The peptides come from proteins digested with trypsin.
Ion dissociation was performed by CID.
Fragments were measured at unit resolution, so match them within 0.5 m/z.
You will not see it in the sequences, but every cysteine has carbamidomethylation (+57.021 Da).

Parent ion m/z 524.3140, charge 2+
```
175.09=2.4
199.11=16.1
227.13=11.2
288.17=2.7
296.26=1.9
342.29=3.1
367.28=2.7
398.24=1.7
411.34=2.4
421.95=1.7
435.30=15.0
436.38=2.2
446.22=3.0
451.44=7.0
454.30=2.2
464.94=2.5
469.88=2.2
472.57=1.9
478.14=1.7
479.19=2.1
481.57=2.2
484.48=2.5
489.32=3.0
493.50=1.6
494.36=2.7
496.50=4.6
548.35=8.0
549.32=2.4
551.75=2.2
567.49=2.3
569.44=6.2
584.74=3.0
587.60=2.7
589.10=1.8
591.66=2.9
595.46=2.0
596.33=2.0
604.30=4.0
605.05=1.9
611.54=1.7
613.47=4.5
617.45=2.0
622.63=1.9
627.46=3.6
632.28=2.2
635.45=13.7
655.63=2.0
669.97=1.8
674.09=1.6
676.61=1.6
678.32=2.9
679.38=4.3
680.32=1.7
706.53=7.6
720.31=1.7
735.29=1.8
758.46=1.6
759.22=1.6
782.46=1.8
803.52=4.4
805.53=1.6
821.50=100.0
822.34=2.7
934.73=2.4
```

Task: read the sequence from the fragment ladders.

Precursor record: m/z 524.3140 | charge 2+ | neutral mass 1046.613 Da.

Starting from water plus a proton (19.018), the y series reads from the C-terminus:
y1 175.09: +156.07 = R
y2 288.17: +113.08 = L/I
y3 435.30: +147.13 = F
y4 548.35: +113.05 = L/I
y5 635.45: +87.10 = S
y6 706.53: +71.08 = A
y7 821.50: +114.97 = a gap consistent with D
Between the last y ion and the whole peptide (MH+): 226.12 = tentatively E + P, or L/I + L/I, order unknown

b series (read from the N-terminus; start 1.007, a proton):
b2 227.13: +226.12 = tentatively E + P, or L/I + L/I, order unknown
b3 342.29: +115.16 = a gap consistent with D
b 613.47: +271.18 = tentatively D + R, order unknown
From the final b ion to the whole peptide (MH+ minus water): 416.14 = an open gap

Together the steps give [gap 226.12][gap 115.16]ASLFLR, with each open stretch written as its mass. Leu and Ile weigh the same, so both are written L.

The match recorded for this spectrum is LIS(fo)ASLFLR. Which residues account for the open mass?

The gap of 226.12 is LI, calculated 226.168.
The gap of 115.16 is S(fo), calculated 115.027.
Its calculated mass is 1046.612 Da, and the precursor gives 1046.613.

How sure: probable, 90%
Peak identities: 175.09: y1; 199.11: a2; 227.13: b2; 288.17: y2; 342.29: b3; 411.34: y7^2; 435.30: y3; 436.38: y3+i; 548.35: y4; 549.32: y4+i; 613.47: b6; 635.45: y5; 706.53: y6; 803.52: y7-H2O; 821.50: y7; 822.34: y7+i